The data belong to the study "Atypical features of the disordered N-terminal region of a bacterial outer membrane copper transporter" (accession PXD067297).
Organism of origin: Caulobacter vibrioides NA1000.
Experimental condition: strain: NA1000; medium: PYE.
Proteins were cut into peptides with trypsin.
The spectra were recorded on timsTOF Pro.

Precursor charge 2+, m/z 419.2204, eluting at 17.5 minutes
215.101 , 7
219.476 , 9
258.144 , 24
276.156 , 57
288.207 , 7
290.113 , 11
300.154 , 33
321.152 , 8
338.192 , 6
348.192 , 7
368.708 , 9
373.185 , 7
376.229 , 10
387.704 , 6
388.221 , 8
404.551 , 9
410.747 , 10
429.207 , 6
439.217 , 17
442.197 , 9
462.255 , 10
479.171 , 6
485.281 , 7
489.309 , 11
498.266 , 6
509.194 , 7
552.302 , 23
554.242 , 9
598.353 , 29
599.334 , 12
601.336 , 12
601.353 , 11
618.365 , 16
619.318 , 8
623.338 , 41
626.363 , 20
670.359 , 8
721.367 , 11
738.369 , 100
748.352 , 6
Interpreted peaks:
m/z 215.101: b2
m/z 258.144: a3
m/z 276.156: y2
m/z 300.154: int DAL
m/z 348.192: int ALY
m/z 439.217: y3
m/z 552.302: y4
m/z 623.338: y5
m/z 738.369: y6
Candidate: VDALYEK (prob. 99%)
Modified residues: none; Elemental formula: C38H60N8O13; Precursor mass error: -2.1 ppm; Bond coverage: 5 of 6; Protein: Glyoxalase family protein (CCNA_01038, A0A0H3C765); Taxon: Caulobacter vibrioides; Order not shown by the fragments: E6-K7